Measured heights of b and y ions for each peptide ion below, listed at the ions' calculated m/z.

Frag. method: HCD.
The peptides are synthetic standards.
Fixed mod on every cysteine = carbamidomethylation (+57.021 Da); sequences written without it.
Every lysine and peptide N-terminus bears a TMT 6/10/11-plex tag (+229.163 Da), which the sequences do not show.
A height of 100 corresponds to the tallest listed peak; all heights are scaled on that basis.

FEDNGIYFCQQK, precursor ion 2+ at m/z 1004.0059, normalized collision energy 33
376.276 51 = y1
377.239 29 = b1
504.334 29 = y2
506.281 33 = b2
621.308 100 = b3
632.393 22 = y3
735.351 19 = b4
905.457 42 = b6
939.492 33 = y5
1068.520 28 = b7
1102.555 41 = y6
1215.588 19 = b8
1272.661 14 = y8
1375.619 6 = b9
1386.704 31 = y9
1501.731 8 = y10
1503.678 6 = b10
1630.773 5 = y11
1631.736 7 = b11

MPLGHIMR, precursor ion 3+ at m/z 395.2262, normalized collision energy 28
175.119 16 = y1
278.655 61 = y4++
306.159 33 = y2
307.166 23 = y5++
361.211 100 = b1
383.218 22 = b5++
412.234 11 = y7++
419.243 79 = y3
439.760 3 = b6++
458.263 8 = b2
556.302 16 = y4
571.348 16 = b3
613.324 38 = y5
628.369 57 = b4
726.408 4 = y6
765.428 2 = b5
823.461 3 = y7

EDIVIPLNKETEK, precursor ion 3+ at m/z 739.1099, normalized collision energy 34
359.213 22 = b1
376.276 22 = y1
474.240 67 = b2
587.324 33 = b3
603.858 11 = y6++
606.366 11 = y3
686.392 56 = b4
708.927 100 = y8++
735.409 11 = y4
765.469 22 = y9++
799.476 44 = b5
805.482 11 = b10++
815.003 11 = y10++
871.545 22 = y11++

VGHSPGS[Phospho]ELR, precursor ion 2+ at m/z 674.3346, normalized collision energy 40
175.119 86 = y1
288.203 100 = y2
329.239 42 = b1
382.716 4 = b6++
386.260 31 = b2
417.246 12 = y3
523.319 35 = b3
610.351 82 = b4
764.425 5 = b6

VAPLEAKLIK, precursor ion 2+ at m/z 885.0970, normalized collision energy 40
329.239 100 = b1
376.276 43 = y1
400.276 76 = b2
489.360 20 = y2
497.328 6 = b3
515.873 8 = y5++
580.394 4 = y6++
584.379 13 = b7++
602.444 21 = y3
610.413 10 = b4
636.936 1 = y7++
640.921 9 = b8++
685.463 23 = y8++
697.463 5 = b9++
720.981 16 = y9++
739.455 21 = b5
810.492 11 = b6
959.702 14 = y4
1030.739 20 = y5
1159.781 9 = y6
1167.750 20 = b7
1272.865 5 = y7
1280.834 13 = b8
1369.918 37 = y8
1393.918 6 = b9
1440.955 18 = y9

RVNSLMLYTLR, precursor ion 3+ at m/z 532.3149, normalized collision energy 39
175.119 100 = y1
193.639 14 = b1++
288.203 10 = y2
300.195 10 = b3++
343.711 25 = b4++
389.251 22 = y3
400.253 28 = b5++
465.773 64 = b6++
522.315 84 = b7++
552.314 64 = y4
603.847 36 = b8++
654.371 24 = b9++
665.398 58 = y5
686.415 9 = b4
710.913 10 = b10++
796.439 52 = y6
799.499 13 = b5
909.523 15 = y7
930.539 15 = b6
1043.623 10 = b7

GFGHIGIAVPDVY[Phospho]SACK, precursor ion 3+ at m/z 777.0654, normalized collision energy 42
287.192 6 = b1
314.674 74 = b4++
371.216 17 = b5++
376.276 24 = y1
399.727 100 = b6++
434.260 5 = b2
456.269 19 = b7++
491.282 35 = b3
491.787 12 = b8++
536.306 21 = y2
607.344 15 = y3
624.780 2 = y8++
628.340 58 = b4
694.376 20 = y4
741.424 8 = b5
798.446 15 = b6
911.530 8 = b7
937.405 8 = y5
982.567 8 = b8
1036.474 4 = y6
1081.636 1 = b9
1151.500 3 = y7
1248.553 7 = y8

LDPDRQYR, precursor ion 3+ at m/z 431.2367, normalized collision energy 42
175.119 31 = y1
311.675 48 = y4++
338.182 12 = y2
343.254 31 = b1
369.188 16 = y5++
413.735 4 = b5++
417.714 77 = y6++
458.281 100 = b2
466.241 19 = y3
622.342 1 = y4
670.361 3 = b4